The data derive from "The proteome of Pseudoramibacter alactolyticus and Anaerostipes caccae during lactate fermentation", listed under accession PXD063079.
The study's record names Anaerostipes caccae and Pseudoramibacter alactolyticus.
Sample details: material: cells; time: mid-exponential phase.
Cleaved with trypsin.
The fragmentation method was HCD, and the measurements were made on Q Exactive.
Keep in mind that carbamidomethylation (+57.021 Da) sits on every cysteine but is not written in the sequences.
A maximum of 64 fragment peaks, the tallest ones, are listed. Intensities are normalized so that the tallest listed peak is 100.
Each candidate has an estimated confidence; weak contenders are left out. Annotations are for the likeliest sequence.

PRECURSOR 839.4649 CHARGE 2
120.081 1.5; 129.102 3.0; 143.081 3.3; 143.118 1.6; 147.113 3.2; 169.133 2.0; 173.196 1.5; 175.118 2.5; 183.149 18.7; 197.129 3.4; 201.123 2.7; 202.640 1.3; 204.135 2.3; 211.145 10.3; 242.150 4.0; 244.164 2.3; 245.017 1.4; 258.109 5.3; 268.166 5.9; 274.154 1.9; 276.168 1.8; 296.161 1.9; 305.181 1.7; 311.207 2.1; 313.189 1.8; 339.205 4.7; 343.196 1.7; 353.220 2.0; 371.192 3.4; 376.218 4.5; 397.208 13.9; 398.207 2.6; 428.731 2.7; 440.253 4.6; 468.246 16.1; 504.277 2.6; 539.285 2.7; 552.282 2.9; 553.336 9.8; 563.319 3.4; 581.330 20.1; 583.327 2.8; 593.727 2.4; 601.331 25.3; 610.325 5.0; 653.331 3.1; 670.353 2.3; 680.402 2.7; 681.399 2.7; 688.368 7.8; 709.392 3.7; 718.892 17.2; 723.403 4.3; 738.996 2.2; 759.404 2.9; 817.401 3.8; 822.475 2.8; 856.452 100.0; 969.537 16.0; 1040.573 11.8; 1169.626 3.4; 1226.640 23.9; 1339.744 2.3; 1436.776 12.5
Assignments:
ion	m/z
y1	147.113
y2	204.135
y3	305.181
y4	376.218
y6	504.277
y7	601.331
y8	688.368
y9	759.404
y10	856.452
y10^2+	428.731
y11	969.537
y12	1040.573
y13	1169.626
y14	1226.640
y15	1339.744
y15^2+	670.353
y16	1436.776
y16^2+	718.892
b2	143.081
b3	242.150
b4	339.205
b8	709.392
b9	822.475
y1-18	129.102
y7-18	583.327
y9-18^2+	371.192
a4	311.207
int(VP-28)	169.133
int(PI-28)	183.149
int(VP)	197.129
int(PI)	211.145
int(GEA)	258.109
int(AVP)	268.166
int(ALPA)	353.220
int(PIGE)	397.208
int(PGAAT)	398.207
int(PIGEA)	468.246
int(PIGEAL)	581.330
Call: AAVPIGEALPASPGAATGK, probability 99%
PTMs: none | Elemental formula: C74H124N20O24 | Precursor mass error: +3.3 ppm | Share of listed intensity explained: 84% | Taxon: Anaerostipes caccae | Observed mass: 1676.915 Da